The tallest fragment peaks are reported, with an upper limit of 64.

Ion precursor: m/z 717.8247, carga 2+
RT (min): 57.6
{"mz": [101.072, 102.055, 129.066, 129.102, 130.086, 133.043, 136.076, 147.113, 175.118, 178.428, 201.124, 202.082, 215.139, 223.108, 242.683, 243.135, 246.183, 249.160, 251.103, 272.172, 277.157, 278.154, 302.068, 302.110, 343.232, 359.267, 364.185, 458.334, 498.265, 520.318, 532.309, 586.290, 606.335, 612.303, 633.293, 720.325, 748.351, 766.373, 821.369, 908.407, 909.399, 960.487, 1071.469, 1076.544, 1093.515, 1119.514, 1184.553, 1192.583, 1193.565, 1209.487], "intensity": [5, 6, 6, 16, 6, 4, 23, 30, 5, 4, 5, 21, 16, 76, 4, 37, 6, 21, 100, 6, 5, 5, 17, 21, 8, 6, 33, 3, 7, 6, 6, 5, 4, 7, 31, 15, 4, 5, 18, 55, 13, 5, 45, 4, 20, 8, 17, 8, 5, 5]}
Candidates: {"SYLYSTSPEEMK": "99%"}
Chemical formula: C63H95N13O23S
Mass error: -2.5 ppm
Share of listed intensity explained: 64%
Bonds covered: 8 of 11
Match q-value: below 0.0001
From protein: Metal ion-binding protein (At3g62010, F4IX22)
Residues: 1221-1232
Taxon: Arabidopsis thaliana
Observed mass: 1433.635 Da
Order taken from the database: S1-Y2, P8-E10
Matched peaks: imm. E at 102.055; y1-H2O+ at 129.102; y1-NH3+ at 130.086; imm. Y at 136.076; y1+ at 147.113; a2+ at 223.108; internal YL-CO at 249.160; b2+ at 251.103; internal YL at 277.157; y2+ at 278.154; b3+ at 364.185; y5+ at 633.293; y6+ at 720.325; y7+ at 821.369; y8+ at 908.407; y9+ at 1071.469; y10+ at 1184.553

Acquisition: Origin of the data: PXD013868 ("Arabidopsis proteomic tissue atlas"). organism=Arabidopsis thaliana. Experimental condition: strain: Columbia-0; genotype: wild type. The peptides result from digestion with trypsin. Acquired on Q Exactive HF with HCD.